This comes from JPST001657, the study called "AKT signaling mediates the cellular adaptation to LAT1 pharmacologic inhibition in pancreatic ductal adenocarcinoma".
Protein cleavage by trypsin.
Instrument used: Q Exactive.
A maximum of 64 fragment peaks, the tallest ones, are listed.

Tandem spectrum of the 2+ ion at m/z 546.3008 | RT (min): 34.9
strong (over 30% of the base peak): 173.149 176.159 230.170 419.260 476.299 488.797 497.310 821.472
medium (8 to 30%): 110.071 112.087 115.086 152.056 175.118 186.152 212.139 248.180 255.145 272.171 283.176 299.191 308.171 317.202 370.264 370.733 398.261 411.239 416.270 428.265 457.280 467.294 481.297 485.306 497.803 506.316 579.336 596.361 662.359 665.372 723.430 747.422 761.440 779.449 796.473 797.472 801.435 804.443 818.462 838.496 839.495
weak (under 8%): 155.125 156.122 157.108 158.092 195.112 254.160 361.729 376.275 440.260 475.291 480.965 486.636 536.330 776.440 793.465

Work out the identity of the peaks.
112.087	imm R-NH3
157.108	y1-H2O
158.092	y1-NH3
175.118	y1
230.170	cleaved tag
254.160	y2-H2O
255.145	y2-NH3
272.171	y2
361.729	b5-H3PO4++
411.239	y3-NH3
428.265	y3
497.310	p-H3PO4++

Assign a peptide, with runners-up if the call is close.
1) (tmt)-S(ph)PAVRPR	high

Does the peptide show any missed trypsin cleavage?
It has none.

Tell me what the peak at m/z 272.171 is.
The signal at m/z 272.171 corresponds to y2, namely the last 2 residues (PR), charge 1+.

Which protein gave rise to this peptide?
Microtubule-associated serine/threonine-protein kinase 1 (MAST1, Q9Y2H9), residues 152 to 158.